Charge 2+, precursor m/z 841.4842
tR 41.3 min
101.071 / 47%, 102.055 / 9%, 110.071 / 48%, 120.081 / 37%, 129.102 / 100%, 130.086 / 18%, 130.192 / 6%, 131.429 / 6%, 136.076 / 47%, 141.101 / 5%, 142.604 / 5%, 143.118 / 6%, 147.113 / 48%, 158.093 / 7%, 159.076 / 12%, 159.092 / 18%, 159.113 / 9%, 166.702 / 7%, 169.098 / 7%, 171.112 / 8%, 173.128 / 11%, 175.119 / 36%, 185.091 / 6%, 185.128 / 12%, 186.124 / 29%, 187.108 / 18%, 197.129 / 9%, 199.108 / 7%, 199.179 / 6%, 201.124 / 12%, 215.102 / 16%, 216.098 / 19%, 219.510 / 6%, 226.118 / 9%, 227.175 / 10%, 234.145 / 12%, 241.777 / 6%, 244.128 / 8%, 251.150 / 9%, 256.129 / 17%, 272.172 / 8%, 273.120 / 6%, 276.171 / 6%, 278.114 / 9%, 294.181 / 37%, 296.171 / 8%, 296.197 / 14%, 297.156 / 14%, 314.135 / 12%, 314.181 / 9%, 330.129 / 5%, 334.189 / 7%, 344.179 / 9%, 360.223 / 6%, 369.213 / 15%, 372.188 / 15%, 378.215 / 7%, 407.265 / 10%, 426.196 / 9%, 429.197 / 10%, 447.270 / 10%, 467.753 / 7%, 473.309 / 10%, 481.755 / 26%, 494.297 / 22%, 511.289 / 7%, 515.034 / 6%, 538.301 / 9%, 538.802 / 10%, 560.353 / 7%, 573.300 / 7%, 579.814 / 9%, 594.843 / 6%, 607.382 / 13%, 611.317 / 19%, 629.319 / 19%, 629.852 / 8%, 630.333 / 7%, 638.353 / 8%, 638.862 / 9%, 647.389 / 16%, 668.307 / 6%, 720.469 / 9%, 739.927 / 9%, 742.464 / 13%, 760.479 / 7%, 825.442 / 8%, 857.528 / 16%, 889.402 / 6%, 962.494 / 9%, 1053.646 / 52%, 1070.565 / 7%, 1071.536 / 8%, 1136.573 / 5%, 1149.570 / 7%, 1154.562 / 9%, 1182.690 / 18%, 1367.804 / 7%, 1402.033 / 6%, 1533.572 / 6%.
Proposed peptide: VSQGKEPVHLLSLFK
Posterior probability: 0.99
Mods: none
Theoretical neutral mass: 1680.9563 Da
Mass error: -1.5 ppm
Bond coverage: 12 of 14
Residues the ladder does not order: V1-S2, P7-V8
Matched peaks: 129.102: y1-18, 1053.646: y9, 110.071: imm H, 147.113: y1, 101.071: imm Q, 294.181: y2, 120.081: imm F, 481.755: b9^2, 494.297: y4, 611.317: b6-18, 629.319: b6, 187.108: b2, 1182.690: y10, 130.086: y1-17, 647.389: y11-17^2, 857.528: y7, 372.188: b4, 297.156: b3-18, 607.382: y5, 538.802: b10^2 iso1, 447.270: internal-PVHL, 407.265: y3, 314.181: internal-QGK, 962.494: b9, 720.469: y6, 739.927: y13-17^2, 102.055: imm E, 538.301: b10^2, 159.113: a2, 825.442: b8, 638.353: b12^2, 629.852: b12-17^2, 334.189: internal-PVH, 169.098: b2-18, 560.353: internal-PVHLL, 1367.804: y12, 276.171: y2-18, 273.120: internal-SQG, 594.843: b11^2

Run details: The sample under study is from Homo sapiens. Recorded for this sample: clinical group: histologically normal; time: fetal; material: placenta; extract: SDS-PAGE gel protein fractionation; method: gel fractionation, LTQ Orbitrap Velos; fraction: 07. Protein digestion was performed with trypsin. The fragments were produced by HCD.